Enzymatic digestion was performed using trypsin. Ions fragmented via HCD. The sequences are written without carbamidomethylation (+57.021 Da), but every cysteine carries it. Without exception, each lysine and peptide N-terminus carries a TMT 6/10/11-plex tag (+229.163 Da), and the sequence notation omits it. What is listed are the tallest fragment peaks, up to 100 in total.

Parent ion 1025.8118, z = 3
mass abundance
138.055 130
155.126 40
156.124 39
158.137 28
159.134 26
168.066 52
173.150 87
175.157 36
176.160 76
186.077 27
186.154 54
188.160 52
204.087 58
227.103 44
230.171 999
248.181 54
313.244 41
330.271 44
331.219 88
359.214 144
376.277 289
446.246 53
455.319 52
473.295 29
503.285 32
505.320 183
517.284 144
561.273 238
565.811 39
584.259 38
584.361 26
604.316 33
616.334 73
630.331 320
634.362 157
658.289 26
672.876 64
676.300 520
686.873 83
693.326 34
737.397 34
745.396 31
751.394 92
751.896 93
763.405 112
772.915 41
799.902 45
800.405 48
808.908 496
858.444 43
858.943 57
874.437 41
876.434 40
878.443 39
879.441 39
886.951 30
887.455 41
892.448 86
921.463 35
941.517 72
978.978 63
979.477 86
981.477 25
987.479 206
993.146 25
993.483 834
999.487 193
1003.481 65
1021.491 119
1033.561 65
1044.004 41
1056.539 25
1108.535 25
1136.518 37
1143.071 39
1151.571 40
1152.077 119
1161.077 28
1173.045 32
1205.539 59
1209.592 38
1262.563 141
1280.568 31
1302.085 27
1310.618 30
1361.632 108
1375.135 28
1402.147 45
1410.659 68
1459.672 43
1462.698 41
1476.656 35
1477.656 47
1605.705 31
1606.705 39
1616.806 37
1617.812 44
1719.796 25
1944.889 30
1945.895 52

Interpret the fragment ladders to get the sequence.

In neutral form, the 3+ precursor at m/z 1025.8118 has a mass of 3074.414 Da.

y series, C-terminal end first, starting from the mass of water plus a proton (19.018):
y1 376.277: +357.259 = K(+229.16)
y2 505.320: +129.043 = E
y3 634.362: +129.042 = E
y4 763.405: +129.043 = E
y5 892.448: +129.043 = E
y6 1021.491: +129.043 = E
y7 1136.518: +115.027 = D
MH+ exceeds the last y ion by 1938.90, corresponding to a gap of unknown composition

b ions, from the N-terminus, starting at a proton (1.007):
b1 359.214: +358.207 = E with the terminal +229.16
b2 446.246: +87.032 = S
b3 561.273: +115.027 = D
b4 676.300: +115.027 = D
b5 1033.561: +357.261 = K(+229.16)
b ion 1616.806: +583.245 = a gap of unknown composition

Across the two ladders, b 1616.806 to the complement of y 1136.518: 323.10 = tentatively C(+57.02) + Y, order unknown

That gives ESDDK(583.245 Da)(323.10 Da)DEEEEEK; these steps do not settle the rest.

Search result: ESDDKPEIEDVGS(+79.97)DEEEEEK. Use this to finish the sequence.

Gap 583.245 -> PEIED (583.249)
Gap 323.10 -> VGS(+79.97) (323.088)
The whole peptide comes to 3074.395 Da, against 3074.414 measured.

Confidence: near certain, 99%
Fragment annotation:
227.103: PE internal
230.171: whole tag
331.219: a1
359.214: b1
376.277: y1
446.246: b2
455.319: KP internal
473.295: DK internal
505.320: y2
517.284: b5++
561.273: b3
565.811: b6++
584.259: PEIED internal
584.361: KPE internal
630.331: b7++
634.362: y3
658.289: b4-H2O
676.300: b4
686.873: b8++
745.396: y4-H2O
751.394: b9++
751.896: b9++ M+1
763.405: y4
799.902: b10-H2O++
800.405: b10-H2O++ M+1
808.908: b10++
858.444: b11++
858.943: b11++ M+1
874.437: y5-H2O
878.443: b12-NH3++
886.951: b12++
887.455: b12++ M+1
892.448: y5
921.463: b13-H3PO4++
978.978: b14-H3PO4++
979.477: b14-H3PO4++ M+1
993.146: precursor-H3PO4+++
1003.481: y6-H2O
1021.491: y6
1033.561: b5
1136.518: y7
1151.571: y16-H3PO4++
1205.539: y8-H3PO4
1262.563: y9-H3PO4
1361.632: y10-H3PO4
1476.656: y11-H3PO4
1477.656: y11-H3PO4 M+1
1605.705: y12-H3PO4
1606.705: y12-H3PO4 M+1
1616.806: b10
1617.812: b10 M+1
1944.889: y15-H3PO4
1945.895: y15-H3PO4 M+1